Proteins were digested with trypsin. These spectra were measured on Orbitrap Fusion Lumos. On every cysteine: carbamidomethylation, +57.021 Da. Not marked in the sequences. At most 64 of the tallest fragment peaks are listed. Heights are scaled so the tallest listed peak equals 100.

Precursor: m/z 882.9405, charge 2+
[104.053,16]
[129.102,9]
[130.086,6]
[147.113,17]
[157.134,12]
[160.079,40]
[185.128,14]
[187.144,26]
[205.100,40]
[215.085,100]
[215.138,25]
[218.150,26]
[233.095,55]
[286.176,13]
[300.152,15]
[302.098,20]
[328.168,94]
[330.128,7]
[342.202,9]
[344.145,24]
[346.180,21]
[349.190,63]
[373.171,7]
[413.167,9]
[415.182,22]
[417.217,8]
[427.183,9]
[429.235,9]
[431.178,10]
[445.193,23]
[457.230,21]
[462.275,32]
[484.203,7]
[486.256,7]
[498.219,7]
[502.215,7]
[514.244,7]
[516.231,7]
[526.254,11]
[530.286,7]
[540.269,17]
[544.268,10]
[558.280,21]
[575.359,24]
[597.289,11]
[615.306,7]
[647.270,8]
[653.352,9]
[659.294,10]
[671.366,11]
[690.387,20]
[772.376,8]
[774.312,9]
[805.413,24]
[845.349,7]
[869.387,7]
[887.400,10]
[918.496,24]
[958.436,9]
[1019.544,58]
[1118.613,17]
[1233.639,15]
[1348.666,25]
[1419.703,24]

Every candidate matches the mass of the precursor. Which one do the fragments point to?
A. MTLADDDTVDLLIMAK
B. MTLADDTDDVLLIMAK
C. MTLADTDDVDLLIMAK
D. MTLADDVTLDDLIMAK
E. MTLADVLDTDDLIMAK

Choose D, MTLADDVTLDDLIMAK. Matched ions (b and y): 13 for A, 13 for B, 11 for C, 17 for D and 13 for E.

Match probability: 99%
Peak assignments: immonium M at 104.053; y1-H2O at 129.102; y1-NH3 at 130.086; y1 at 147.113; int(LA-CO) at 157.134; int(LA) at 185.128; int(TL-CO) at 187.144; a2 at 205.100; b2-H2O at 215.085; int(TL) at 215.138; y2 at 218.150; b2 at 233.095; int(TLA) at 286.176; int(ADD) at 302.098; b3-H2O at 328.168; int(DDV) at 330.128; int(DLI) at 342.202; int(LDD) at 344.145; b3 at 346.180; y3 at 349.190; int(LADD) at 415.182; b4 at 417.217; int(DVTL) at 429.235; int(DDVT) at 431.178; int(TLDD) at 445.193; int(LDDL) at 457.230; y4 at 462.275; y5 at 575.359; b6 at 647.270; y6 at 690.387; y7 at 805.413; y8 at 918.496; y9 at 1019.544; y10 at 1118.613; y11 at 1233.639; y12 at 1348.666; y13 at 1419.703